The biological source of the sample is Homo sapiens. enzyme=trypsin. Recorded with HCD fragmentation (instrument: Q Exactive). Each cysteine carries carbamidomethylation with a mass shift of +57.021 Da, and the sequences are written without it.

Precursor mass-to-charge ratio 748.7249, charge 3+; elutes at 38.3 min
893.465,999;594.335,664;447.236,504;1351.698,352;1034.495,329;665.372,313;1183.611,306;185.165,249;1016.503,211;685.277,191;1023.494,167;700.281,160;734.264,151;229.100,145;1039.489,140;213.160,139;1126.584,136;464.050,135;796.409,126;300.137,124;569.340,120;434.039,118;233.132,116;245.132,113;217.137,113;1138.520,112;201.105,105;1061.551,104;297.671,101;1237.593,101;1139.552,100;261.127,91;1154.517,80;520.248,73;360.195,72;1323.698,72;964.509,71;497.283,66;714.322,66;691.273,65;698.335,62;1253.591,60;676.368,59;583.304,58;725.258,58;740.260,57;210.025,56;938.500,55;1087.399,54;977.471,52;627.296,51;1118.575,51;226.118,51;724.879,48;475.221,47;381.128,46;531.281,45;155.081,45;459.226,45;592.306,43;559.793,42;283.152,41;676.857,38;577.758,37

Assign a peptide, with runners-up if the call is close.
IVAERPGTNSTGPAPMAPPRAPG (prob. 99%)

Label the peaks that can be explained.
893.465 is y9+; 594.335 is y6+; 447.236 is y9++; 1351.698 is b14+; 665.372 is y7+; 1183.611 is b12+; 185.165 is a2+; 1016.503 is y21++; 229.100 is int(PM); 213.160 is b2+; 1126.584 is b11+; 796.409 is y8+; 300.137 is int(APM); 569.340 is b5+; 201.105 is int(PM-CO); 1061.551 is y11+; 297.671 is y6++; 1323.698 is a14+; 964.509 is y10+; 497.283 is y5+; 583.304 is b12-H2O++; 938.500 is b9+; 1118.575 is y12+; 226.118 is y3-H2O+; 724.879 is b15++; 531.281 is y11++; 155.081 is y2-H2O+; 592.306 is b12++; 559.793 is y12++

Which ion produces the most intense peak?
At m/z 893.465 the ion is y9+, which denotes the last 9 residues (PMAPPRAPG), charge 1+.

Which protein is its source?
Transcription intermediary factor 1-beta (TRIM28, Q13263), residues 408 to 430.

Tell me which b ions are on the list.
b2, b5, b9, b11, b12, b14 and b15.